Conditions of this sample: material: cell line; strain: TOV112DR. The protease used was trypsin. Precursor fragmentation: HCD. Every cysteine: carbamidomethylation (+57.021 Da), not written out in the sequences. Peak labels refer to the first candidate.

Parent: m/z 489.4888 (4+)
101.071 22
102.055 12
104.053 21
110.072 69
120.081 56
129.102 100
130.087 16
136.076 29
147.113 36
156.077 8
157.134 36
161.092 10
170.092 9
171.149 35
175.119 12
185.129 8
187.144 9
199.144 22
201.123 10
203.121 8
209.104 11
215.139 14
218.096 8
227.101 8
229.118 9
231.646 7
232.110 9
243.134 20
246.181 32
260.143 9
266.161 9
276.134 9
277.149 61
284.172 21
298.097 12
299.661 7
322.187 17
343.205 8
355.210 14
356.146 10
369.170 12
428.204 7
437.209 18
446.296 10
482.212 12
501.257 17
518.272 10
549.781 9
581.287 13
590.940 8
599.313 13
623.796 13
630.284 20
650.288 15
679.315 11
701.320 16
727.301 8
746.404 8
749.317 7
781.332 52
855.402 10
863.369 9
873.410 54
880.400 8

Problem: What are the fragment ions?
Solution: 129.102 y1-H2O, 110.072 immonium H, 873.410 y7, 157.134 a2, 147.113 y1, 136.076 immonium Y, 101.071 immonium Q, 284.172 y2, 104.053 immonium M, 630.284 y5-NH3, 437.209 y7^2, 501.257 y8^2, 322.187 b3, 130.087 y1-NH3, 355.210 y3, 581.287 b5, 623.796 y10^2, 102.055 immonium E, 679.315 y11-NH3^2, 855.402 y7-H2O, 518.272 y4, 356.146 internal PEE, 266.161 y2-H2O, 727.301 internal PEEYAH, 185.129 b2, 590.940 y14^3, 428.204 y7-H2O^2

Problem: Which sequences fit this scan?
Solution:
1) AIHCVQNMKPEEYAHK (0.99)

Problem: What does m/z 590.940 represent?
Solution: The signal at m/z 590.940 is annotated y14^3: the last 14 residues (HCVQNMKPEEYAHK), charge 3+.

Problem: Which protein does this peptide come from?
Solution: Interferon-induced helicase C domain-containing protein 1 (IFIH1, Q9BYX4), residues 857 to 872.

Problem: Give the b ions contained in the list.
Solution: b2, b3 and b5.

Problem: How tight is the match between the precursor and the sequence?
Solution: The m/z calculates to 489.4870, so the error is +3.7 ppm.